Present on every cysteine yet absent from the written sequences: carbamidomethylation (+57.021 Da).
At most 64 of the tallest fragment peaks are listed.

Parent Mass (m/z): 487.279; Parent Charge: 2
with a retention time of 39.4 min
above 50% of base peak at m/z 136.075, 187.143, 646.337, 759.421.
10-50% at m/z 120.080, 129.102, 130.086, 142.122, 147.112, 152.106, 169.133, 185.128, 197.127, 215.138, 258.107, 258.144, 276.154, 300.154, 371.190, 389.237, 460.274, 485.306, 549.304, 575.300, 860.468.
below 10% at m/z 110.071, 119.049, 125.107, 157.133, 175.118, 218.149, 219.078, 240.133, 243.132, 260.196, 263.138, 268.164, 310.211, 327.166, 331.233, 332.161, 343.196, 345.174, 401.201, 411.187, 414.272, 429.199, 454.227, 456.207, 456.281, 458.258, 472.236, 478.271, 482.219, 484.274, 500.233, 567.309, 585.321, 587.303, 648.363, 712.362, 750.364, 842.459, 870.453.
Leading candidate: LTLADALEK 0.99
Modifications: none
Chemical formula: C43H76N10O15
Backbone bonds with an ion: 8 of 8
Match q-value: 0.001
Protein: Interferon-related developmental regulator 2 (IFRD2, Q12894)
Residues: 117-125
Order taken from the database: none
Peaks accounted for: y_1-H2O at 129.102; y_1-NH3 at 130.086; y_1 at 147.112; LA-CO internal at 157.133; LA internal at 185.128; a_2 at 187.143; b_2-H2O at 197.127; b_2 at 215.138; LE internal at 243.132; ADA internal at 258.107; y_2-H2O at 258.144; y_2 at 276.154; LAD internal at 300.154; b_3-H2O at 310.211; LADA internal at 371.190; y_3 at 389.237; TLAD internal at 401.201; DALE internal at 429.199; y_4 at 460.274; prec-H2O++ at 478.271; b_6-H2O at 567.309; y_5 at 575.300; b_6 at 585.321; y_6 at 646.337; y_7 at 759.421; y_8-H2O at 842.459; y_8 at 860.468
Looks chimeric with: KSEIEYYAM[Oxidation]LAK (3+, m/z 487.91): y_2 at 218.149; y_3 at 331.233; b_3 at 345.174; b_4 at 458.258; y_5 at 549.304; b_5 at 587.303; y_6 at 712.362; b_6 at 750.364

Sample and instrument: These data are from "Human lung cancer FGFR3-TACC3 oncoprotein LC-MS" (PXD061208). The biological material was derived from Homo sapiens. Recorded for this sample: strain: A549; material: cell lysate immunoprecipitate; genotype: FGFR3 overexpression; extract: anti-FLAG immunoprecipitation. Protease used: trypsin. Instrument and fragmentation method: Orbitrap Exploris 480, HCD.